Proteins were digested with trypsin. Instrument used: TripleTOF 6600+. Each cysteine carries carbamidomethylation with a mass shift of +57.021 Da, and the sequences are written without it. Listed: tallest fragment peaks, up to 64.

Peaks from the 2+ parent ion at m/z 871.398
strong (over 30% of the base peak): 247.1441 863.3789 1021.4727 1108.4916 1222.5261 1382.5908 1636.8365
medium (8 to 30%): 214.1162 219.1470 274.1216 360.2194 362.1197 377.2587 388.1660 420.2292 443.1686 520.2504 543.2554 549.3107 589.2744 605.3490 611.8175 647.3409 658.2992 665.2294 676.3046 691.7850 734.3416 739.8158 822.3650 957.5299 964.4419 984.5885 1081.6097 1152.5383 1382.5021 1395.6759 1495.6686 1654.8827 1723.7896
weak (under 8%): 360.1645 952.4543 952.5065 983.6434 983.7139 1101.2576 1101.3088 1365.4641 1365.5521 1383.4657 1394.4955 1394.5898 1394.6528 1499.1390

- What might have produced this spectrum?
  VFLCNSGTEANEAAMK 99%

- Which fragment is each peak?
  219.1470	a2
247.1441	b2
274.1216	int. LC
388.1660	int. LCN
420.2292	y4
520.2504	b4
691.7850	y13 2+
734.3416	y7
739.8158	y14-NH3 2+
863.3789	y8
964.4419	y9
1021.4727	y10
1108.4916	y11
1222.5261	y12
1365.5521	y13-NH3
1382.5908	y13
1495.6686	y14

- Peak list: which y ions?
  y4, y7, y8, y9, y10, y11, y12, y13 and y14.

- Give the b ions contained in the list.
  b2 and b4.